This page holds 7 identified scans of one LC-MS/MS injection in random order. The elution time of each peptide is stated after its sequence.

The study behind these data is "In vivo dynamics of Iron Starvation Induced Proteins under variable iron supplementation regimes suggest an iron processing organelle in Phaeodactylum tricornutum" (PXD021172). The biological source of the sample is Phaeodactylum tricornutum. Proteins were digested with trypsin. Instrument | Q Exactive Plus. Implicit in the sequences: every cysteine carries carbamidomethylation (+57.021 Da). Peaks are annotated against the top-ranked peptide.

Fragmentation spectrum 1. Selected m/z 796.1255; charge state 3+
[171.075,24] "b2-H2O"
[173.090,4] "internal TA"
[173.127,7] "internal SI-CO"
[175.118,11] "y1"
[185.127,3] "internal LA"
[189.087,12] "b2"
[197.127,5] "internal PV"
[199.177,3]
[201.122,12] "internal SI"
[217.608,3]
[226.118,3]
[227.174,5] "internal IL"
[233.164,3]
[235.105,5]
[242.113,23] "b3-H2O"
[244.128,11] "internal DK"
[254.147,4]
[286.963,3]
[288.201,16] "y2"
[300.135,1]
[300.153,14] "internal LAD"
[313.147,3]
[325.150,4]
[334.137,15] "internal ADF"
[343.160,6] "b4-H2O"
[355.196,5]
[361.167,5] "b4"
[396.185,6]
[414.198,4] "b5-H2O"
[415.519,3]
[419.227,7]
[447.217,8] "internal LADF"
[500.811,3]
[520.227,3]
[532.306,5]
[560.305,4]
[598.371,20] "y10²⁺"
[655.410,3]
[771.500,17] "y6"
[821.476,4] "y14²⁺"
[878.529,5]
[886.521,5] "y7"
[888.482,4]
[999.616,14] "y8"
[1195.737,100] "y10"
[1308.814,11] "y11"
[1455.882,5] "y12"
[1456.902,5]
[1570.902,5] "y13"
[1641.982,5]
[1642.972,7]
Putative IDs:
  STATASILADFLPVLDKLIELR (near certain)
RT: 104.0 min

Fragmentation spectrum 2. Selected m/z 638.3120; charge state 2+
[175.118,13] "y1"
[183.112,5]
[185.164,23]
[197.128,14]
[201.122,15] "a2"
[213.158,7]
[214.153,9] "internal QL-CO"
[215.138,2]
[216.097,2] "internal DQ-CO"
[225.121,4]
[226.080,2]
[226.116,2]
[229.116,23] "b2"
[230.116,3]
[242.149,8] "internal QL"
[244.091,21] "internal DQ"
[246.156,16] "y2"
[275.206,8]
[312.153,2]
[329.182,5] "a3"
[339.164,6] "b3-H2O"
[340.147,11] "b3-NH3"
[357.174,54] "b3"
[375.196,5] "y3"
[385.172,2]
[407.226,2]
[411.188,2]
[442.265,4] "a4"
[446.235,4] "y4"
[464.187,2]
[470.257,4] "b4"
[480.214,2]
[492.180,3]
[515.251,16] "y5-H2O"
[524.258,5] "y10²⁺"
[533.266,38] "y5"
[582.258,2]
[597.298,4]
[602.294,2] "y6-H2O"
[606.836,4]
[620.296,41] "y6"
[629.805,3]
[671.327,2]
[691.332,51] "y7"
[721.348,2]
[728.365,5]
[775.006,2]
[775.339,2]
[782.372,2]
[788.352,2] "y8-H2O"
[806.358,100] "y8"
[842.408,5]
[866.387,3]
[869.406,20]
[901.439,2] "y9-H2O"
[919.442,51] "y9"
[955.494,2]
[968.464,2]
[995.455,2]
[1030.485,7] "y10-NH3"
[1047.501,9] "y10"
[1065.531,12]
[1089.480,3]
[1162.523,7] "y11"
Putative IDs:
  LDQLDASSAEAR (near certain)
RT: 25.6 min

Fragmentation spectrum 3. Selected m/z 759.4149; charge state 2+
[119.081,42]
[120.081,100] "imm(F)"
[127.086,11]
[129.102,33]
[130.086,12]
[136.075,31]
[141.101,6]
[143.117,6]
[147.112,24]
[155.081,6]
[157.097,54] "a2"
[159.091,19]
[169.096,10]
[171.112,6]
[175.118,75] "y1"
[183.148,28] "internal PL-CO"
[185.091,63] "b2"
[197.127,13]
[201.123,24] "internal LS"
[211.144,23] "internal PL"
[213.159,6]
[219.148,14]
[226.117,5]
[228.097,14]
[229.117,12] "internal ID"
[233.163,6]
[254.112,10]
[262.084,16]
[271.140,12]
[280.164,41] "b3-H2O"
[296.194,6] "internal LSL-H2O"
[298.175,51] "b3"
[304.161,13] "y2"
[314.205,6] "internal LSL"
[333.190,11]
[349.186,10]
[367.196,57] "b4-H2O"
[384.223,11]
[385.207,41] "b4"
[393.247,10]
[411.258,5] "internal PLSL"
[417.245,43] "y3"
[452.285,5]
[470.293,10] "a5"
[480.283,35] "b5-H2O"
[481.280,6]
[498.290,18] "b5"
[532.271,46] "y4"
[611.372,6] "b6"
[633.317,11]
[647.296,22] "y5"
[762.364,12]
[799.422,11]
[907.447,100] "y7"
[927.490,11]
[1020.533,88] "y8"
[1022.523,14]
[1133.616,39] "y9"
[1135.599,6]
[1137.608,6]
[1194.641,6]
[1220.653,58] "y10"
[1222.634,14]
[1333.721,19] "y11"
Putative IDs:
  SPLSLIFIDDLER (near certain)
RT: 79.0 min

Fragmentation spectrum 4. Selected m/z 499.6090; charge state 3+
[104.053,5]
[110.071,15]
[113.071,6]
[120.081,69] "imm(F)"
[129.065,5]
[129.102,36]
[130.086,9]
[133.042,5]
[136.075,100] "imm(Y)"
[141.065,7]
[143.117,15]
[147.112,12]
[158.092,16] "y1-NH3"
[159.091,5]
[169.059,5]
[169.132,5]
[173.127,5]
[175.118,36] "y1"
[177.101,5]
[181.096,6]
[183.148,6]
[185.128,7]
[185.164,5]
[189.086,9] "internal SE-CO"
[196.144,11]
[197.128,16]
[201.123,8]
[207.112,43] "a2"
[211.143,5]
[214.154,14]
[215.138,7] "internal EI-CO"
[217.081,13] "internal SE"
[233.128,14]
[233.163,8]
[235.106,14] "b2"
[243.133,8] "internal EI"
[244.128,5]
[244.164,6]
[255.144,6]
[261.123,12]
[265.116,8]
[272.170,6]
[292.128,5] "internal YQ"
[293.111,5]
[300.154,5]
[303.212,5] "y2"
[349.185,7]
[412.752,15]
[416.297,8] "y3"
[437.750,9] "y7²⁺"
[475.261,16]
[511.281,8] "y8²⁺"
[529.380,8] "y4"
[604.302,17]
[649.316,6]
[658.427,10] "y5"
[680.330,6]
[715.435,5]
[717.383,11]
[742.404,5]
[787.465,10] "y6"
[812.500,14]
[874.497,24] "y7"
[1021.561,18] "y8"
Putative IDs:
  AYQIFSEEILKR (near certain)
RT: 48.5 min

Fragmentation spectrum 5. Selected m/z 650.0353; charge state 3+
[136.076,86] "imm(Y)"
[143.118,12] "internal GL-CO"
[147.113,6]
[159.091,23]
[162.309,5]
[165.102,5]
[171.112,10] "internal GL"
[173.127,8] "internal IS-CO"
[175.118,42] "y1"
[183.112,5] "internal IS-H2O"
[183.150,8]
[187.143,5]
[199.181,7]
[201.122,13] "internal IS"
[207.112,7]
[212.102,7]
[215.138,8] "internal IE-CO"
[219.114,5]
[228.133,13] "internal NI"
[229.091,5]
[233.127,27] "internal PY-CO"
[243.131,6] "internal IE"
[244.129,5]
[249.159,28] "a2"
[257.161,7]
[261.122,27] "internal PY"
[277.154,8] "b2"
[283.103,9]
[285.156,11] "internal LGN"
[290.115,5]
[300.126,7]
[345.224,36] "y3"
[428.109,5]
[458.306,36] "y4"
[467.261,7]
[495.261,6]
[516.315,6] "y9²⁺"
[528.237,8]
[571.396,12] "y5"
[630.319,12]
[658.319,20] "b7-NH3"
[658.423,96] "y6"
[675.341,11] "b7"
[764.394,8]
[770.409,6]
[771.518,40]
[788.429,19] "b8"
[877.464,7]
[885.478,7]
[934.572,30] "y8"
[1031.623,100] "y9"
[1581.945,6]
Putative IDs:
  LYGGLGNIEPYISLIGLR (near certain)
RT: 85.5 min

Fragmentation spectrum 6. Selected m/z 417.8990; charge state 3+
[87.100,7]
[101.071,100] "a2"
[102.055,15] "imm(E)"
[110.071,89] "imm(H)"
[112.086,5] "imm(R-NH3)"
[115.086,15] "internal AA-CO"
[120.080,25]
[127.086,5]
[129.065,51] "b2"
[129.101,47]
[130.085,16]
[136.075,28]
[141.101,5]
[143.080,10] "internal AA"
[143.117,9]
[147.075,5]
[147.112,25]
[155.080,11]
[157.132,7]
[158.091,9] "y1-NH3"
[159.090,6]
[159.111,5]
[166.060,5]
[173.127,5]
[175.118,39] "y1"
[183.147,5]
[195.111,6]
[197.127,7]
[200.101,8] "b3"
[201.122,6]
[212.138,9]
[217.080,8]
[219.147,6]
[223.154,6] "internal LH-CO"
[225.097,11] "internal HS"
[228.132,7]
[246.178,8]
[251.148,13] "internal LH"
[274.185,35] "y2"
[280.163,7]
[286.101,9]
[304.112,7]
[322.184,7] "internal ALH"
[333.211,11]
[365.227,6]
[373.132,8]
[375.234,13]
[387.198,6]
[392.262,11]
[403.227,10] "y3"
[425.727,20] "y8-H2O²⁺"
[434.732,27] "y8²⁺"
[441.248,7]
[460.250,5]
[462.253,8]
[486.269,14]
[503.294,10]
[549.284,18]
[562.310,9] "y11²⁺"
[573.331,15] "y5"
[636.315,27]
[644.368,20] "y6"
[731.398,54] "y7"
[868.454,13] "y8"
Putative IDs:
  GAAALHSAGIEVR (near certain)
RT: 22.5 min

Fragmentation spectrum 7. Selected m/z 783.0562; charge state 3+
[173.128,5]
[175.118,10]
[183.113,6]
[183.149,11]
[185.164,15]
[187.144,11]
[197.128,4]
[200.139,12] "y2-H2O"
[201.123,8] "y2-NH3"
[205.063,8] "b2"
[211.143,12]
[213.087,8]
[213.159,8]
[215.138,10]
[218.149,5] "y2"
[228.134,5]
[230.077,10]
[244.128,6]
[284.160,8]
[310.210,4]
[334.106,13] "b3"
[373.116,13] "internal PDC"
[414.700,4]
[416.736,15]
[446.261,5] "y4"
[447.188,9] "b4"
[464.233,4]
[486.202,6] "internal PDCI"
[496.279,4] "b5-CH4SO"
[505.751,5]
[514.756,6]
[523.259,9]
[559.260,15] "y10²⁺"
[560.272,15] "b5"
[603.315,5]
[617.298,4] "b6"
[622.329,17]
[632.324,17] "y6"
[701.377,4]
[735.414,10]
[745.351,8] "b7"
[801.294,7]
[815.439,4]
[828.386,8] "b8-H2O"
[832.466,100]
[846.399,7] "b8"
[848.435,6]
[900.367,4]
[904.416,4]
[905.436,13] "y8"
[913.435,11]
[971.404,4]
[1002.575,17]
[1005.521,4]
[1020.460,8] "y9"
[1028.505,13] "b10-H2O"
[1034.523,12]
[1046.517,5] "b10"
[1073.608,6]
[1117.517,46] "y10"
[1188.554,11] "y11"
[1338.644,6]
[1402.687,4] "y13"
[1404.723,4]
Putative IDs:
  M(+15.99)GELLGQTVTLAPDCIGEEVAK (near certain)
Looks chimeric with: VLGTFEKETLSAAGLPLVANYR (3+, m/z 783.77): y1 (175.12), b2 (213.16), y4 (523.26), y5 (622.33), y6 (735.41), y7 (832.47), y9 (1002.58), b9 (1005.52), y10 (1073.61)
RT: 63.2 min